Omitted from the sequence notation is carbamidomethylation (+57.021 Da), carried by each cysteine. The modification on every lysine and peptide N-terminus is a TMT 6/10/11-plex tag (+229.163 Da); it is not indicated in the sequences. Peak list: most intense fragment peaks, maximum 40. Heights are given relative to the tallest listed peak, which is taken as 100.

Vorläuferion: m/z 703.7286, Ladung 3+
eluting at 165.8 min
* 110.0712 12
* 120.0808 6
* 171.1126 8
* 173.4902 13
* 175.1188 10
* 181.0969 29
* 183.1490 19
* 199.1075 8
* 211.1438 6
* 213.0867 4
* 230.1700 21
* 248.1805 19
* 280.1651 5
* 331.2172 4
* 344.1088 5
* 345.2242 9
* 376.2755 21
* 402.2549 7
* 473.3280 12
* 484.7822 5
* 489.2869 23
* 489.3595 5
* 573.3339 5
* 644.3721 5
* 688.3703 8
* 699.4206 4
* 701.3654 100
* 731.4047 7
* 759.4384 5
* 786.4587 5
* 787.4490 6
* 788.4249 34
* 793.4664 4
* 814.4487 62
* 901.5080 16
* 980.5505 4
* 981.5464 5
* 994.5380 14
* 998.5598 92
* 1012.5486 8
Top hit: TASPDLPTVPLGSAVEAVR (confident)
PTMs: only the fixed ones; Formula: C90[13C]4H158N23[15N]O30; Theoretical neutral mass: 2108.1680 Da; Precursor mass error: -1.9 ppm; Share of listed intensity explained: 80%; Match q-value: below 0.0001; Neutral mass: 2108.164 Da
Explained peaks:
701.3654 → b5
998.5598 → y10
814.4487 → b6
788.4249 → y8
181.0969 → internal PT-H2O
489.2869 → b3
230.1700 → cleaved tag
183.1490 → internal LP-CO
901.5080 → y9
994.5380 → b8-H2O
175.1188 → y1
345.2242 → y3
1012.5486 → b8
199.1075 → internal PT
171.1126 → internal LG
402.2549 → b2
731.4047 → y7
211.1438 → internal LP
644.3721 → y6
786.4587 → a6
981.5464 → y10-H2O+i
573.3339 → y5
331.2172 → b1
213.0867 → internal PD
980.5505 → y10-H2O

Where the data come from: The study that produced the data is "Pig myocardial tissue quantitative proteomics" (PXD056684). The sample derives from Sus scrofa domesticus. The proteins were cleaved with trypsin. Mass spectrometer Orbitrap Fusion, fragmentation HCD.